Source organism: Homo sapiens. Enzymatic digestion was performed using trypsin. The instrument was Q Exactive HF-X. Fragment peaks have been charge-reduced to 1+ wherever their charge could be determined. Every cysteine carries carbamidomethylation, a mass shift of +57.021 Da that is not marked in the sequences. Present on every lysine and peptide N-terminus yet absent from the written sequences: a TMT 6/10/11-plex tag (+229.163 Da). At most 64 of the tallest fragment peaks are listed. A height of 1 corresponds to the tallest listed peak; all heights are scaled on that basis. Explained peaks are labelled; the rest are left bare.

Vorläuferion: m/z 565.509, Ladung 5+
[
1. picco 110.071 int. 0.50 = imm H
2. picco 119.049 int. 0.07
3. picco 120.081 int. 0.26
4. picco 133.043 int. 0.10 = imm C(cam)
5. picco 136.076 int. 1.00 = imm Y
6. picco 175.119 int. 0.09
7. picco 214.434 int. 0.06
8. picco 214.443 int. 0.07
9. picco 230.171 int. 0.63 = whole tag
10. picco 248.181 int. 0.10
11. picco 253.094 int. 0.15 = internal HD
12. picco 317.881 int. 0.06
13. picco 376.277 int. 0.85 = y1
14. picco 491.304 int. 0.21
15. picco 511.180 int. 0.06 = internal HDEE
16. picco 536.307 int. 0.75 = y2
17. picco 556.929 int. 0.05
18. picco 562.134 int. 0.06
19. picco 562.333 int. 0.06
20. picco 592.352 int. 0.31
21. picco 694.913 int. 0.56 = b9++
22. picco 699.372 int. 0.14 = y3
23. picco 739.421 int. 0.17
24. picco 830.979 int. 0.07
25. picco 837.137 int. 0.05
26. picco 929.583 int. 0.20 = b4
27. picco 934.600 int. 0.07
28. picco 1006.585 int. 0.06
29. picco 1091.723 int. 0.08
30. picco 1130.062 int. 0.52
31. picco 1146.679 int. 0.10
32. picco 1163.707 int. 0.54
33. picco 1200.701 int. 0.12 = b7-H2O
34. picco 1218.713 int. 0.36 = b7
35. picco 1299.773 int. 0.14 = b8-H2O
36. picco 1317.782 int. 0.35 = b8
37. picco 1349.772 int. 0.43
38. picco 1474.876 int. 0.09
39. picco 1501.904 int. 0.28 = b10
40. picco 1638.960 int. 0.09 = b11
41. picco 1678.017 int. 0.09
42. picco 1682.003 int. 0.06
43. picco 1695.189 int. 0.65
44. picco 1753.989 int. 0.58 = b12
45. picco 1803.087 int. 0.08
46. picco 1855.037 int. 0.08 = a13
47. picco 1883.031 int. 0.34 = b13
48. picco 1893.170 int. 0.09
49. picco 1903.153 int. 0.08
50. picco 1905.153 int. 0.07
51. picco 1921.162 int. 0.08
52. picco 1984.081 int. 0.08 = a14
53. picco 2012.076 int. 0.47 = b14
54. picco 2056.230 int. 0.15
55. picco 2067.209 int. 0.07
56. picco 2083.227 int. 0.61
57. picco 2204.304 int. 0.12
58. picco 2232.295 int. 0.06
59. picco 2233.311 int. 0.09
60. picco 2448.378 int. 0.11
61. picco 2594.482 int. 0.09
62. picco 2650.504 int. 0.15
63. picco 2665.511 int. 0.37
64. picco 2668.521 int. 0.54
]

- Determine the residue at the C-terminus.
  Lysine (K).

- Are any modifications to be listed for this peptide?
  Negative.

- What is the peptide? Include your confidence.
  1) KNLDSTTVAIHDEEIYCK, 99%

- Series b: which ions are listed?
  b4, b7, b8, b9, b10, b11, b12, b13 and b14.

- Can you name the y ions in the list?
  y1, y2 and y3.